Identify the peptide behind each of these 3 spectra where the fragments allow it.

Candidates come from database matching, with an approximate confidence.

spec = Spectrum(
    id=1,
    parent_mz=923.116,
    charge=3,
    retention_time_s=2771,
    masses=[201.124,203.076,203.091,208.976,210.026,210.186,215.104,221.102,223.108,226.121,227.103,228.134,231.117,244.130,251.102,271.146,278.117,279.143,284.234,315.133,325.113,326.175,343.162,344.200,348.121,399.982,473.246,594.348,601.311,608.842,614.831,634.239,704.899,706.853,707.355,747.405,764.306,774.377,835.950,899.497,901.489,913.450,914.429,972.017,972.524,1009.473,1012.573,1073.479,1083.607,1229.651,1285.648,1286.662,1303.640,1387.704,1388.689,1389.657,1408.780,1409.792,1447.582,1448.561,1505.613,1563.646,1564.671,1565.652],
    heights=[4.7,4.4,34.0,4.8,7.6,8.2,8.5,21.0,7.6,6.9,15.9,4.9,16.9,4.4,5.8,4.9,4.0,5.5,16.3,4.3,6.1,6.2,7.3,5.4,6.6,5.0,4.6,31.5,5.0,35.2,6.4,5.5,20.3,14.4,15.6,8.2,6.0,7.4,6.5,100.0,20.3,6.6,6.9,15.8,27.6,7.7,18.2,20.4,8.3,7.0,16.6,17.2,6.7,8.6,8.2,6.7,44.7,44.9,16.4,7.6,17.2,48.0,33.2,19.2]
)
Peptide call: YSDN(deam)GTSVSSVNFPEVALPAHPGKHR (prob. 0.75); else YSDNGTSVSSVN(deam)FPEVALPAHPGKHR (prob. 0.10)
Ion assignments, assuming the first: 594.348 is y5; 899.497 is y8; 1012.573 is y9; 1083.607 is y10; 1408.780 is y13; 704.899 is y13^2+; 972.017 is y18^2+; 251.102 is b2; 348.121 is b3-18; 223.108 is a2; 972.524 is y18^2+ iso1; 1409.792 is y13 iso1

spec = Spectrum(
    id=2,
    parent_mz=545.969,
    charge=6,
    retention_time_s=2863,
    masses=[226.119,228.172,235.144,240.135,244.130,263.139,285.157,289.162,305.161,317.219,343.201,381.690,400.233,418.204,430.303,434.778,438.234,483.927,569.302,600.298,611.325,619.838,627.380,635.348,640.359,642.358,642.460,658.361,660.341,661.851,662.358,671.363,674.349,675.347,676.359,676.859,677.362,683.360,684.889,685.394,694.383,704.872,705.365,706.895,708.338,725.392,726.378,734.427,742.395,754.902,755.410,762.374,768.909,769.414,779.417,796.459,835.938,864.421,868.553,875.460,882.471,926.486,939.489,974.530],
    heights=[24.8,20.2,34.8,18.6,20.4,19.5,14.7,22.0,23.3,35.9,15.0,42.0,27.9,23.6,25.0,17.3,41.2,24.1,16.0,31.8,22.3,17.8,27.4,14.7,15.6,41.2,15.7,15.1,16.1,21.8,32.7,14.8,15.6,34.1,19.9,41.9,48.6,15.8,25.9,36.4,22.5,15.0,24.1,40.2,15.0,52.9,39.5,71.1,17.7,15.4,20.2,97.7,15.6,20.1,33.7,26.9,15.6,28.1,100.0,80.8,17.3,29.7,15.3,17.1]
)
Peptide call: GQVLVKPGSVKPHTKFEAEVYVLSKEEGGR selected as M+2 (prob. 0.90)
Theoretical neutral mass: 3267.7616 Da; Share of listed intensity explained: 26%; Bond coverage: 9 of 29
Ion assignments: 289.162 is y3; 418.204 is y4; 675.347 is y6; 762.374 is y7; 381.690 is y7^2+; 875.460 is y8; 438.234 is y8^2+; 974.530 is y9; 569.302 is y10^2+; 683.360 is y12^2+; 285.157 is b3; 674.349 is y12-18^2+; 226.119 is int. GSV-18; 244.130 is int. GSV

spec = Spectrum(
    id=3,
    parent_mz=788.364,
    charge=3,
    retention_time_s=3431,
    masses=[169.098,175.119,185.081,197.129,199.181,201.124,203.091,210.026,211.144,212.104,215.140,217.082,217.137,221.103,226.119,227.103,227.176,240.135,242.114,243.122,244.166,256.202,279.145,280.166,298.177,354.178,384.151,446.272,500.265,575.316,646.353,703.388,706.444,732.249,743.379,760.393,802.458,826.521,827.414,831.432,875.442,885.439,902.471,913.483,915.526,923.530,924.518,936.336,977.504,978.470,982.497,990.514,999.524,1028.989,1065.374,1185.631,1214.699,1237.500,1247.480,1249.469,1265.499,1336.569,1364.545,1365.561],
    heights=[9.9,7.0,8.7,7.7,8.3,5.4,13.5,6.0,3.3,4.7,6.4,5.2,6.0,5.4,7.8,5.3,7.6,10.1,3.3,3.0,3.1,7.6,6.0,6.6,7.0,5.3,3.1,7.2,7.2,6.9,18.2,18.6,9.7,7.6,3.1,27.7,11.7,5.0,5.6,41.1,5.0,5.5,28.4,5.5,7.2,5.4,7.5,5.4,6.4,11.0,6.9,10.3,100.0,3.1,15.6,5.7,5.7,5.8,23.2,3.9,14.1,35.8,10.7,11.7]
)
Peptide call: SGYTGEDGFEISVPAANAESLAR + a sodium ion in place of a proton (+21.982 Da) (site open) (prob. 0.90)
Ion assignments: 175.119 is y1; 446.272 is y4; 575.316 is y5; 646.353 is y6; 760.393 is y7; 831.432 is y8; 902.471 is y9; 999.524 is y10; 500.265 is y10^2+; 1185.631 is y12; 827.414 is y16^2+; 1065.374 is b10; 1265.499 is b12; 885.439 is y9-17; 982.497 is y10-17; 1247.480 is b12-18; 1237.500 is a12; 169.098 is int. PA; 197.129 is int. VP; 201.124 is int. IS; 217.082 is int. ES; 240.135 is int. PAA; 354.178 is int. PAAN

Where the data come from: Digestion: trypsin. Setup: Q Exactive HF, HCD.